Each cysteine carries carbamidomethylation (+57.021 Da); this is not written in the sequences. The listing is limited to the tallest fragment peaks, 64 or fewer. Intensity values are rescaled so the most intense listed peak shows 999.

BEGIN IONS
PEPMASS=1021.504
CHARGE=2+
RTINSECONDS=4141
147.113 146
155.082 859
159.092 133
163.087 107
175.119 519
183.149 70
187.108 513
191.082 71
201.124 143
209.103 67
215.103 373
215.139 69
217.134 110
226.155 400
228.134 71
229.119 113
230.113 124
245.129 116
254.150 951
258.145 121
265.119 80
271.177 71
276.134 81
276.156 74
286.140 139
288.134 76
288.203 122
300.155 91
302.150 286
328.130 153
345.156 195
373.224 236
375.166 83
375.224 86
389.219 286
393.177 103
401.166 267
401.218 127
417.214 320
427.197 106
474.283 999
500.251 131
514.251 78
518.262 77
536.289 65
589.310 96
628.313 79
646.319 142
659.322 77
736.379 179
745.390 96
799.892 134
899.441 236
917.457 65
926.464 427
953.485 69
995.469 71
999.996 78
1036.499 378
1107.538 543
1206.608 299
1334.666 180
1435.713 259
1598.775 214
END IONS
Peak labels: y1 = 175.119, y2 = 288.203, y3 = 474.283, y4 = 589.310, y5 = 736.379, y6 = 899.441, y7 = 1036.499, y8 = 1107.538, y9 = 1206.608, y10 = 1334.666, y11 = 1435.713, y12 = 1598.775, y12^2 = 799.892, y15^2 = 926.464, b1 = 191.082, b2 = 288.134, b3 = 345.156, y2-17 = 271.177, y10-17^2 = 659.322, b8-18 = 917.457, a1 = 163.087, internal PG = 155.082, internal AH = 209.103, internal QV = 228.134, internal TQ = 230.113, internal PGV = 254.150, internal YT = 265.119, internal YTQ-18 = 375.166, internal YTQ = 393.177, internal PGVY = 417.214, internal PGVYT = 518.262, internal PGVYTQ = 646.319, immonium W = 159.092
ID: (carb)-FPGVYTQVAHYFDWIR
Confidence: 85%
Close rivals: none
Calculated mass: 2040.9846 Da; Explained intensity: 63%; Cleavages seen: 15 of 15; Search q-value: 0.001; Observed mass: 2040.993 Da; Stretches of unproven order: none

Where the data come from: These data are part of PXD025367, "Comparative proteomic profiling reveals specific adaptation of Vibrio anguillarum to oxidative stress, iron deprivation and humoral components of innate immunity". Experimental condition: organism: Vibrio anguillarum. For digestion, trypsin was used. Spectra were recorded on Q Exactive using HCD fragmentation.